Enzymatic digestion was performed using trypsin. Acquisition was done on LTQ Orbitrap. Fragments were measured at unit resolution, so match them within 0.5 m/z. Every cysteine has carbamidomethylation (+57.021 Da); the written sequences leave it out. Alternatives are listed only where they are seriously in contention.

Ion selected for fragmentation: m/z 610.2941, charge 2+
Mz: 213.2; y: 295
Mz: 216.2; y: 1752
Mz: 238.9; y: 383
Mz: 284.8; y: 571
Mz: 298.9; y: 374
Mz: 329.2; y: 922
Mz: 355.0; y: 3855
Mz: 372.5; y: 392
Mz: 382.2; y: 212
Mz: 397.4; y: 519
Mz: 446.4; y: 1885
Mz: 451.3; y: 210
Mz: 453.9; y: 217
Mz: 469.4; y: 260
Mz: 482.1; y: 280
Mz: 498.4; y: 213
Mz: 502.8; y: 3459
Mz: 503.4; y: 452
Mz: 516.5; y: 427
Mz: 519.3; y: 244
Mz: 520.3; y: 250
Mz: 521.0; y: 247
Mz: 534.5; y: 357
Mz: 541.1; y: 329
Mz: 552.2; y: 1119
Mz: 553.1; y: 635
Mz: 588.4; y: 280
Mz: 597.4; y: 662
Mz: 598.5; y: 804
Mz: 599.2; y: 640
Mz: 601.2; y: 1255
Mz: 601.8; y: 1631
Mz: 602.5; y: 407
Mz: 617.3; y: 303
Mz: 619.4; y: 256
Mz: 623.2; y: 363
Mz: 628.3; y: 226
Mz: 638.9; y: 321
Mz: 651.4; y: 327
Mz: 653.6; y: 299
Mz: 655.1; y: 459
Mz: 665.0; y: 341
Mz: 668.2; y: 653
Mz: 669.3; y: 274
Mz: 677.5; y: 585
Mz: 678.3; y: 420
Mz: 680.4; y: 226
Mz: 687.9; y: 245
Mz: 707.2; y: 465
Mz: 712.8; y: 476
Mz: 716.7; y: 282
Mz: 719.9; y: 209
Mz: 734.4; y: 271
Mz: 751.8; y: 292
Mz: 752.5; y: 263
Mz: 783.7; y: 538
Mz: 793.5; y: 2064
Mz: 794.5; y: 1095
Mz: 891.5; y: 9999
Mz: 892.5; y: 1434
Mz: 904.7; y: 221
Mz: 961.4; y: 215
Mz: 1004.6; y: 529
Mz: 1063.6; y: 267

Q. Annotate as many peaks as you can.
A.
552.2 → y_4
891.5 → y_8
446.4 → y_8++
1004.6 → y_9 +L
502.8 → y_9++
216.2 → b_2 +TN
329.2 → b_3 +L
597.4 → b_6 +PGN
793.5 → y_8-H3PO4
651.4 → b_7-NH3
601.2 → precursor-H2O++
892.5 → y_8 isotope

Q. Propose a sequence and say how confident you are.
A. TNLPGNAS[+79.9663]PLR
Estimated confidence: 0.99

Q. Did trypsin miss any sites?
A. No missed cleavages.